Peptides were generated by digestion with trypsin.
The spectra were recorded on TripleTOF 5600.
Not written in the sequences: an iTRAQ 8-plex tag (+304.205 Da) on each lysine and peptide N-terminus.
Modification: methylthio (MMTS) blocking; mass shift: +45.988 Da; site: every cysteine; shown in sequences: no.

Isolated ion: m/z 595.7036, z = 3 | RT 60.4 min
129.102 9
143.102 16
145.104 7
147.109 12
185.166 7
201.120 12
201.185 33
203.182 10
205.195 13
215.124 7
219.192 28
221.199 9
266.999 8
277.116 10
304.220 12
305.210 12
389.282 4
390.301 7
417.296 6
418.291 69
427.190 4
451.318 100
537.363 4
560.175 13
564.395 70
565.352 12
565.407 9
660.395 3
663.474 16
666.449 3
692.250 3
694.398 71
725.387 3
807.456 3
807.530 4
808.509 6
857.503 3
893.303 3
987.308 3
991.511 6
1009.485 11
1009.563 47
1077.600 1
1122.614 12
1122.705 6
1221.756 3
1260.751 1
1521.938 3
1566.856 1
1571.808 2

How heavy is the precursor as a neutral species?
Computed: 1784.089 Da. Method: (m/z − 1.00728) × 3.

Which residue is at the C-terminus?
Residue: lysine (K).

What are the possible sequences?
1) LFEISDIVIK: 99%

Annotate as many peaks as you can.
201.120 int IS, 277.116 int FE, 305.210 whole tag, 390.301 a1, 418.291 b1, 451.318 y1, 537.363 a2, 564.395 y2, 565.352 b2, 663.474 y3, 694.398 b3, 991.511 b6-18, 1009.563 b6, 1122.614 b7

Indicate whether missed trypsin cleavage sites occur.
Missed cleavages: none.

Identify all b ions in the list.
b1, b2, b3, b6 and b7.

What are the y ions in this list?
y1, y2 and y3.

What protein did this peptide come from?
Phenylalanine--tRNA ligase beta subunit (FARSB, Q9NSD9), residues 474 to 483.